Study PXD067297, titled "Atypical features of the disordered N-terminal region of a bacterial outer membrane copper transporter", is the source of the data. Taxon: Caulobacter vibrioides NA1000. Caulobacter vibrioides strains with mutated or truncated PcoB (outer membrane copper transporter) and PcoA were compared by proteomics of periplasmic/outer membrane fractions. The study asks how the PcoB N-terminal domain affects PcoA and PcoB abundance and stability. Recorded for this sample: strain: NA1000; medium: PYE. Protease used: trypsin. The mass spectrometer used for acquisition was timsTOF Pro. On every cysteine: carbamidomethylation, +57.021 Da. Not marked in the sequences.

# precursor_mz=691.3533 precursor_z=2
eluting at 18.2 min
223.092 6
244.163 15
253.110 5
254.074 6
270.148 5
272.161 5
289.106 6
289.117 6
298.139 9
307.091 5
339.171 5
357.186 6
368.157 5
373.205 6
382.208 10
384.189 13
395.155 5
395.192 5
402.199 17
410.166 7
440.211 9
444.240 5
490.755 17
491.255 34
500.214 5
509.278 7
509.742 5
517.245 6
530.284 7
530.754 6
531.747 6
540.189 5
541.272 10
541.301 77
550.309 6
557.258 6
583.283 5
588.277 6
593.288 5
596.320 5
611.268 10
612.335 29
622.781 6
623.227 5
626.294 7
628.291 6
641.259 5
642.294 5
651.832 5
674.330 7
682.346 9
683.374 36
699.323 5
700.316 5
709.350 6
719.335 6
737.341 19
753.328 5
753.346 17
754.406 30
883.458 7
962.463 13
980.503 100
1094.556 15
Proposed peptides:
#1 LSSNPEAAAPAEPK: very strong, 99%
Mods: none
Formula: C59H96N16O22
Cleavages seen: 10 of 13
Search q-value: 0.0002
Termini: one end was not made by the enzyme
Order taken from the database: L1-S3, P13-K14
Fragment ions: y2 = 244.16; y3 = 373.21; y4 = 444.24; y5 = 541.30; y6 = 612.34; y7 = 683.37; y8 = 754.41; y9 = 883.46; y10 = 980.50; y10^2+ = 490.76; y11 = 1094.56; b4 = 402.20; b6 = 628.29; b7 = 699.32; y13-NH3^2+ = 626.29; b3-H2O = 270.15; b4-H2O = 384.19; b6-NH3 = 611.27; b8-NH3 = 753.35; p-H2O^2+ = 682.35; int. PEA = 298.14; int. PAEP = 395.19; int. PEAAA = 440.21